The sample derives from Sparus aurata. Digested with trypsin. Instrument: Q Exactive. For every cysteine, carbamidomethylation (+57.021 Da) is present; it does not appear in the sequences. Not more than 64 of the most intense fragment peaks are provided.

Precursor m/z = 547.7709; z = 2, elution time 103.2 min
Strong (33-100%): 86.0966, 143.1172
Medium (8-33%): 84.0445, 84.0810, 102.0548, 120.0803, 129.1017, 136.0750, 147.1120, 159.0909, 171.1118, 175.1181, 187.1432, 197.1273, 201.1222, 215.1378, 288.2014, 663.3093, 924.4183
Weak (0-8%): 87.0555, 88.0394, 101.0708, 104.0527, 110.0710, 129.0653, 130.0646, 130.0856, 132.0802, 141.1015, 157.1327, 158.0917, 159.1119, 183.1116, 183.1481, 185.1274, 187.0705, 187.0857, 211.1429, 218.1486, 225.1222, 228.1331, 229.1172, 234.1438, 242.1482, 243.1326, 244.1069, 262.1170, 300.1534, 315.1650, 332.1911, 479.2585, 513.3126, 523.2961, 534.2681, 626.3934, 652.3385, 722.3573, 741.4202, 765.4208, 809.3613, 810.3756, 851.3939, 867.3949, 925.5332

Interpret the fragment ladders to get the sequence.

Precursor (2+) at m/z 547.7709: neutral mass 1093.527 Da.

With water plus a proton (19.018) as the starting point, the y ladder from the C-terminus reads:
y1 175.1181: +156.1003 = R
y2 288.2014: +113.0833 = L/I
y4 534.2681: +246.0667 = tentatively D + M, order unknown
y5 663.3093: +129.0412 = E
y6 810.3756: +147.0663 = F
y7 867.3949: +57.0193 = G
y8 924.4183: +57.0234 = G
MH+ exceeds the last y ion by 170.12, corresponding to tentatively A + V, or G + L/I, order unknown

From the N-terminus, the b series, with one proton (1.007) as its origin:
b2 171.1118: +170.1045 = tentatively A + V, or G + L/I, order unknown
b3 228.1331: +57.0213 = G

Combined: [gap 170.1045]GGFE[gap 246.0667]LR. These steps give only the mass of each gap. L stands for leucine or isoleucine, which have the same mass.

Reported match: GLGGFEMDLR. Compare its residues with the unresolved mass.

GL weighs 170.106, for the gap of 170.1045.
MD weighs 246.067, for the gap of 246.0667.
The peptide's calculated mass is 1093.523 Da.

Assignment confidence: confident, 99%
Fragment matches: 86.10 (immonium L/I), 143.12 (a2+), 120.08 (immonium F), 288.20 (y2+), 171.11 (b2+), 924.42 (y8+), 102.05 (immonium E), 175.12 (y1+), 201.12 (int(DL-CO)), 84.04 (immonium E-H2O), 663.31 (y5+), 534.27 (y4+), 229.12 (int(DL)), 104.05 (immonium M), 88.04 (immonium D), 810.38 (y6+), 867.39 (y7+), 228.13 (b3+), 262.12 (int(GGF)), 158.09 (y1-NH3+)